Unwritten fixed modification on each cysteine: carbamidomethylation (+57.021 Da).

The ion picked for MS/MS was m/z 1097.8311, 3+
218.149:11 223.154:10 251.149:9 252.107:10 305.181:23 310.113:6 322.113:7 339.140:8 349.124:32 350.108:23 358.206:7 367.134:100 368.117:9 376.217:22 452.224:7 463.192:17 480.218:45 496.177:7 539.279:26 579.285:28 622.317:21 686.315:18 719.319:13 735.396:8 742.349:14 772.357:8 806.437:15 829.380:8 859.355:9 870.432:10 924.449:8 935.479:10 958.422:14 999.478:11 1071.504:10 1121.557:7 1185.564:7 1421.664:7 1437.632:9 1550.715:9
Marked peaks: y2 +AK (218.149); y3 +S (305.181); y4 +A (376.217); y5 +Y (539.279); y6 +M(+15.99) (686.315); y8 +AI (870.432); y9 +E (999.478); y10 +W (1185.564); b3 +DNH (367.134); b4 +I (480.218); b5 +V (579.285); b6 +Y (742.349); b7 +S (829.380); b13 (1437.632); b13++ (719.319); b14 +L (1550.715); y4-H2O (358.206); y6-CH4SO (622.317); y7-CH4SO (735.396); y8-CH4SO (806.437); y9-CH4SO (935.479); y10-CH4SO (1121.557); b3-H2O (349.124); b3-NH3 (350.108); b4-NH3 (463.192); b8-H2O (924.449); a3 (339.140); a4 (452.224); int. HI-CO (223.154); int. HI (251.149); int. NH (252.107); int. HGD (310.113)
First choice: DNHIVYSLHGDGELQEGQNWEAIM(+15.99)YASAK
Conf.: confident
Alternative assignments: -
Mods: oxidation on M24
Explained intensity: 89%
Bond coverage: 15 of 28
Measured neutral mass: 3290.471 Da

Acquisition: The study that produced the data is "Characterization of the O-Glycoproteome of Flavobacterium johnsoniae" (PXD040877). The origin of the sample is Flavobacterium johnsoniae UW101. Sample conditions: strain: UW101; material: soluble fraction; extract: SDS-PAGE gel bands, trypsin digest. For digestion, trypsin was used. Spectra from Orbitrap Fusion Lumos.